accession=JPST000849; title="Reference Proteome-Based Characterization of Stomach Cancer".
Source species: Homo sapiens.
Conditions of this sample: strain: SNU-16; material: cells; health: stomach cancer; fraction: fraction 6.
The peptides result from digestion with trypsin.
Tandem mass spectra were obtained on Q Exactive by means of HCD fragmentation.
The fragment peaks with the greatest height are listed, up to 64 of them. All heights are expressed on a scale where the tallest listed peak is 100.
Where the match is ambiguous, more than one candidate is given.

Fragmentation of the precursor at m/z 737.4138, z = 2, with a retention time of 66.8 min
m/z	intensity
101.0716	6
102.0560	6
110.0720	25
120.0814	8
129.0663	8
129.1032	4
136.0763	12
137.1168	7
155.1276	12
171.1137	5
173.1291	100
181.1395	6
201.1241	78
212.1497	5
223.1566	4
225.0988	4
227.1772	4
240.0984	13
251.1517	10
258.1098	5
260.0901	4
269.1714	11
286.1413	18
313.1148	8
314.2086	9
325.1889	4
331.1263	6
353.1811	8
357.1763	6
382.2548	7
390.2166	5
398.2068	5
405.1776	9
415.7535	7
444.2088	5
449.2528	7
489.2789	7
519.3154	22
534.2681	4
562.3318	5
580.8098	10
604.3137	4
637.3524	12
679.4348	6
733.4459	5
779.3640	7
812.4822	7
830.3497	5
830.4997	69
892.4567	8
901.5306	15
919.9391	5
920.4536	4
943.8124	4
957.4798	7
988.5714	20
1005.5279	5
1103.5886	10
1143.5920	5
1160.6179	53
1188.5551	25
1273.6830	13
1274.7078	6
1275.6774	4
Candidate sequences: {"SLLGDSAPTLHLNK[Label:13C(6)15N(2)]": "secure"}
Modifications: a heavy SILAC label on K14
Molecular formula: C58[13C]6H108N16[15N]2O21
Calculated monoisotopic mass: 1472.8078 Da
Matched intensity: 69%
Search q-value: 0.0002
Source protein: Arf-GAP domain and FG repeat-containing protein 1 (AGFG1, P52594)
Neutral mass: 1472.813 Da
Residues whose order the peaks leave open: S1-L2, T9-L10
Peak assignments: 155.13 = y1 +K[Label:13C(6)15N(2)] | 269.17 = y2 +N | 382.25 = y3 +L | 519.32 = y4 +H | 733.45 = y6 +TL | 830.50 = y7 +P | 415.75 = y7++ | 901.53 = y8 +A | 988.57 = y9 +S | 1103.59 = y10 +D | 1160.62 = y11 +G | 580.81 = y11++ | 637.35 = y12++ +L | 201.12 = b2 +SL | 314.21 = b3 +L | 137.12 = y1-H2O | 812.48 = y7-H2O | 1143.59 = y11-NH3 | 173.13 = a2 | 171.11 = internal LG | 223.16 = internal LH-CO | 227.18 = internal LL | 251.15 = internal LH | 260.09 = internal GDS | 286.14 = internal LGD | 331.13 = internal GDSA | 357.18 = internal SAPT | 449.25 = internal PTLH | 110.07 = imm(H)